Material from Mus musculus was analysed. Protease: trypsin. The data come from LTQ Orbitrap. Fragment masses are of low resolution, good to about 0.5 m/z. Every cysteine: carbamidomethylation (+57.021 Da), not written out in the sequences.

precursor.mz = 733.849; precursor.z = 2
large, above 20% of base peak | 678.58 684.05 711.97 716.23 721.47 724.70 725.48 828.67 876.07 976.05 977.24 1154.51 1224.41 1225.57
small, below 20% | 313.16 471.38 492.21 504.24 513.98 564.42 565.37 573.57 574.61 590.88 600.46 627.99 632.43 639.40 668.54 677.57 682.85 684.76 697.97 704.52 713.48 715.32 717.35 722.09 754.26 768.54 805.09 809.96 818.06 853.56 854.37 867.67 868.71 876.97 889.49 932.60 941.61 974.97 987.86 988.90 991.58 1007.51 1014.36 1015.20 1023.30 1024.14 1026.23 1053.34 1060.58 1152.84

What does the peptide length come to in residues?
12 residues in total.

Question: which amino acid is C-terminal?
K, lysine.

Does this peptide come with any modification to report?
Yes: a heavy SILAC label on K12.

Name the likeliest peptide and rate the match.
IQAYDYLECSAK(+6) (almost certain)

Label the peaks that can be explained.
471.38 y4; 600.46 y5; 713.48 y6; 991.58 y8; 1154.51 y9; 1225.57 y10; 677.57 y11^2+; 313.16 b3; 754.26 b6; 724.70 precursor-H2O^2+

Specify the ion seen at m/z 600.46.
At m/z 600.46 the ion is y5, which denotes the last 5 residues (ECSAK), charge 1+.

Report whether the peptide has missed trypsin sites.
It has none.